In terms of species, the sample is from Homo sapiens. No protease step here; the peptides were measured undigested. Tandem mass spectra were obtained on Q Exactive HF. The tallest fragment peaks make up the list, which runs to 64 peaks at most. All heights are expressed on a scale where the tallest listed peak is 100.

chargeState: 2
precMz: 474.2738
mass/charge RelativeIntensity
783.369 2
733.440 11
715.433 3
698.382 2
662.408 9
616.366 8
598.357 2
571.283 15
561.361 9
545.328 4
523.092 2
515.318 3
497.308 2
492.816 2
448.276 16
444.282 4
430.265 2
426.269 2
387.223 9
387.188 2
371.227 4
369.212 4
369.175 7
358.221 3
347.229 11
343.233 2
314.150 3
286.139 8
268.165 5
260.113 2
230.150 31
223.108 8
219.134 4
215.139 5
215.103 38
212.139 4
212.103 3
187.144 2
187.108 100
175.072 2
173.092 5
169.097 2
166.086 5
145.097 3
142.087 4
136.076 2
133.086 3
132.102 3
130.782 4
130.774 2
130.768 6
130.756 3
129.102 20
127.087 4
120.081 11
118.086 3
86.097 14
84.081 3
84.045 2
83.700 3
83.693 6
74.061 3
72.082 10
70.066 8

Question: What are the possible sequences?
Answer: DVATITKTV
ID confidence: confident

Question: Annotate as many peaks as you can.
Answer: {"y1 +V": 118.086, "y2 +T": 219.134, "y3 +K": 347.229, "y4 +T": 448.276, "y5 +I": 561.361, "y6 +T": 662.408, "y7 +A": 733.440, "b2 +DV": 215.103, "b3 +A": 286.139, "b4 +T": 387.188, "y4-H2O": 430.265, "y7-H2O": 715.433, "y7-H2O(2+)": 358.221, "b4-H2O": 369.175, "a2": 187.108, "internal AT-CO": 145.097, "internal AT": 173.092, "internal TI-CO": 187.144, "internal TK-H2O": 212.139, "internal TI": 215.139, "internal TK": 230.150, "internal ITK": 343.233, "internal ATIT": 387.223, "internal TITK": 444.282, "imm V": 72.082, "imm T": 74.061, "imm K-NH3": 84.081, "imm L/I": 86.097}

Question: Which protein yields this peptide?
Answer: Nuclear pore complex protein Nup107 (NUP107, P57740), residues 631 to 639.

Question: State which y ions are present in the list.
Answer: y1, y2, y3, y4, y5, y6 and y7.

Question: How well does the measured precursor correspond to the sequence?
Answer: The expected m/z is 474.2740, making the error -0.5 ppm.